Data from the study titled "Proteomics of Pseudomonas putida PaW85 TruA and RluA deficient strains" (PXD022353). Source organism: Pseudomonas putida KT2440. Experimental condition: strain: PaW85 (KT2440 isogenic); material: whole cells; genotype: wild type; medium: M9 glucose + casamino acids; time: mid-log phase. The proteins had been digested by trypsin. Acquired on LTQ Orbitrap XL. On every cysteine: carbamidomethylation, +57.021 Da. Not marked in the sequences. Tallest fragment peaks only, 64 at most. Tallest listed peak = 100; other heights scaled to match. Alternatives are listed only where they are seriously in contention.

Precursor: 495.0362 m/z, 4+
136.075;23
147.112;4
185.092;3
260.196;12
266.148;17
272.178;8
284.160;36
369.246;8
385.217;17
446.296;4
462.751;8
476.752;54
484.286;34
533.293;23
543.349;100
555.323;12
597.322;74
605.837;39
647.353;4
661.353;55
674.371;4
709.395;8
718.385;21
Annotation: y1 = 147.112; y2 = 260.196; y4 = 446.296; y5 = 543.349; y5++ = 272.178; b5 = 555.323; b6 = 718.385; b8++ = 476.752; b9++ = 533.293; b10++ = 597.322; b11++ = 661.353; internal-PS = 185.092; internal-PSV-H2O = 266.148; internal-PSV = 284.160; Imm-Y = 136.075
Best hit: IRTPSYPHLQQIPSVIK
Assignment confidence: firm
Modifications: none
Matched intensity: 79%
Backbone bonds with an ion: 10 of 16
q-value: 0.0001
Protein match: NADH-quinone oxidoreductase subunit C/D (nuoC, Q88FH5)
Precursor neutral mass: 1976.116 Da